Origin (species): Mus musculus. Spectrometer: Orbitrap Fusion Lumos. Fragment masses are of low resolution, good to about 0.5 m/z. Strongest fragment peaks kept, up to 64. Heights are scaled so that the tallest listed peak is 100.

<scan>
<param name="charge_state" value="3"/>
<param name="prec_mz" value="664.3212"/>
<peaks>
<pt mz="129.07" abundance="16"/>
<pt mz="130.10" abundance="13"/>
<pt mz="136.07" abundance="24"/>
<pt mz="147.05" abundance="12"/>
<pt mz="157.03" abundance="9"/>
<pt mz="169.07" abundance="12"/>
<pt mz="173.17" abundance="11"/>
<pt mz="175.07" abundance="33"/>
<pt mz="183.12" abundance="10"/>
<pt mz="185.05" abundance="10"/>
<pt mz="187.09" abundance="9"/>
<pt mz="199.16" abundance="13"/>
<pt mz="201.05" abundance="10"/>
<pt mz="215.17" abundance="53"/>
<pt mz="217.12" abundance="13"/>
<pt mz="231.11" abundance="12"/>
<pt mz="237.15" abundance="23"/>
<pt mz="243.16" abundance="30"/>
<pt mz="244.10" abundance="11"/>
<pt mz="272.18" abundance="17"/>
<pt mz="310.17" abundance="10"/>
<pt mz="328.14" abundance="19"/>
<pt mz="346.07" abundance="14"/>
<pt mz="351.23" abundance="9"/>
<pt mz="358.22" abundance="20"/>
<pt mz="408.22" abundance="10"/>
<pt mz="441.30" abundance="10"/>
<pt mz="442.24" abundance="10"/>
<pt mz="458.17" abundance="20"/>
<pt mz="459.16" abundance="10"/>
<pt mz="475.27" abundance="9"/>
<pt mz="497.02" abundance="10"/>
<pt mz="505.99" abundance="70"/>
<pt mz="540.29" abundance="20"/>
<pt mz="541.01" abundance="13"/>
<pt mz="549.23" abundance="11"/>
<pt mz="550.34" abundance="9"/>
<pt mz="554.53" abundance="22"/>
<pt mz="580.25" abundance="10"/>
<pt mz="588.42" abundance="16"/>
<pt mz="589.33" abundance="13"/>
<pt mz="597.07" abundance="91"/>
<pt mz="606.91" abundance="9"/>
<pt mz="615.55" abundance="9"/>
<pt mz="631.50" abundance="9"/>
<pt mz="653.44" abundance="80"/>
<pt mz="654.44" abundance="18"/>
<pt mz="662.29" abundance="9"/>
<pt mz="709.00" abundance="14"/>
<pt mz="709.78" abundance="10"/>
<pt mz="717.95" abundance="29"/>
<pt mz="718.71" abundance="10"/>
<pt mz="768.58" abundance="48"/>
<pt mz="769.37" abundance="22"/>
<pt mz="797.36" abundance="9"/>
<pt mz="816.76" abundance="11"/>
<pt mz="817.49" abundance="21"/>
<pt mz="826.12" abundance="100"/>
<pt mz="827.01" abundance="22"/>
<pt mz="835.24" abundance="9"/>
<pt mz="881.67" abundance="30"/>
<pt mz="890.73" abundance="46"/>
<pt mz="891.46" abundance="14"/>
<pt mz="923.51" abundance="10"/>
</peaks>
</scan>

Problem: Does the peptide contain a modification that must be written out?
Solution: Yes, as follows: phosphorylation on S8.

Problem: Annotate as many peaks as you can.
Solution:
175.07  y1
215.17  a2
243.16  b2
358.22  b3
441.30  b4-H2O or y4-NH3
458.17  y4
505.99  y9++
588.42  b5
597.07  y11-H3PO4++
653.44  y12-H3PO4++
768.58  y14-H3PO4++
817.49  y14++
826.12  y15-H3PO4++
890.73  y16-H3PO4++

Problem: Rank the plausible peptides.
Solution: IEDTEIIS[Phospho]PVAERPGER
Match confidence: 99%
Other possibilities: none in contention

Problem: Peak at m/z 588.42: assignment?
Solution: At m/z 588.42: b5, corresponding to the first 5 residues (IEDTE), charge 1+.

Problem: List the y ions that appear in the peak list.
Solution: y1, y4, y9 and y14.